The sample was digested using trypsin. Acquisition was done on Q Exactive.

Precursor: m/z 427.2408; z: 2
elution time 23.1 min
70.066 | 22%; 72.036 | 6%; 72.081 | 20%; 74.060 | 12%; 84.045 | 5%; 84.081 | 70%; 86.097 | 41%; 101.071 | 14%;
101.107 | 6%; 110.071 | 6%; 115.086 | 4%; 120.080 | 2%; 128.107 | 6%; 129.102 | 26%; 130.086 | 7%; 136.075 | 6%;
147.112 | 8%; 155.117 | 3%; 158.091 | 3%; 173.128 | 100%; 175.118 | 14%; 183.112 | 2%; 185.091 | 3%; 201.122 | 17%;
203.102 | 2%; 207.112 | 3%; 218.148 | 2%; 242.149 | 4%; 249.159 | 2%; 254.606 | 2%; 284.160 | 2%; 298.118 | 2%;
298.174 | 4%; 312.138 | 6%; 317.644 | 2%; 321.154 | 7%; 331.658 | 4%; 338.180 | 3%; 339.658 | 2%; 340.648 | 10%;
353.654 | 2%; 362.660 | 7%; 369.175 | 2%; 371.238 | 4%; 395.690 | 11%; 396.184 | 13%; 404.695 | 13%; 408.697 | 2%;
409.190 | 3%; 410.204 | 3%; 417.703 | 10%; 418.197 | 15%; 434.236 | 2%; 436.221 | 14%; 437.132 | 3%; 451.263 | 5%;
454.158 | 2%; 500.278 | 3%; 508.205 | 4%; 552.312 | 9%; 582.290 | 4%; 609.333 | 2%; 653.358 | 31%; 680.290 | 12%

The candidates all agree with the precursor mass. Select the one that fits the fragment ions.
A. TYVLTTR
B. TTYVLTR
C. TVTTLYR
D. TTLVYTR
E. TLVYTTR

Answer: C (TVTTLYR).

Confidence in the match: 99%
Fragment ions:
mz,ion
72.081,imm V
74.060,a1
86.097,imm L/I
136.075,imm Y
158.091,y1-NH3
173.128,a2
175.118,y1
183.112,b2-H2O
185.091,internal TT-H2O
201.122,b2
203.102,internal TT
284.160,b3-H2O
321.154,y2-NH3
338.180,y2
434.236,y3-NH3
451.263,y3
552.312,y4
653.358,y5